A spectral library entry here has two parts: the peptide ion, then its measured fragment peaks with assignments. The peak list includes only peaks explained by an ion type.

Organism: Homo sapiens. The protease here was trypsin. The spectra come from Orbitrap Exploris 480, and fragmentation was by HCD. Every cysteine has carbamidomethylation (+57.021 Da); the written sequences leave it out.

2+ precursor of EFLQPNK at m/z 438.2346
	120.081, 16% imm(F)
	129.102, 21% y1-H2O
	130.086, 15% y1-NH3
	147.113, 27% y1
	249.123, 26% a2
	259.107, 8% b2-H2O
	261.155, 10% y2
	277.118, 8% b2
	341.182, 8% y3-NH3
	358.208, 100% y3
	372.191, 15% b3-H2O
	390.199, 18% b3
	468.257, 11% y4-H2O
	469.240, 28% y4-NH3
	486.266, 12% y4
	599.351, 18% y5
Reliability: 99%

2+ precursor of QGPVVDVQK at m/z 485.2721
	129.102, 44% y1-H2O
	130.086, 21% y1-NH3
	147.113, 33% y1
	158.093, 13% a2
	168.077, 11% b2-H2O
	258.145, 16% y2-NH3
	266.114, 14% b3-NH3
	275.171, 12% y2
	365.182, 15% b4-NH3
	374.241, 14% y3
	392.732, 26% y7++
	476.267, 100% p-H2O++
	489.267, 42% y4
	578.294, 12% b6-H2O
	588.335, 41% y5
	677.357, 13% b7-H2O
	687.405, 13% y6
	784.457, 25% y7
Reliability: 99%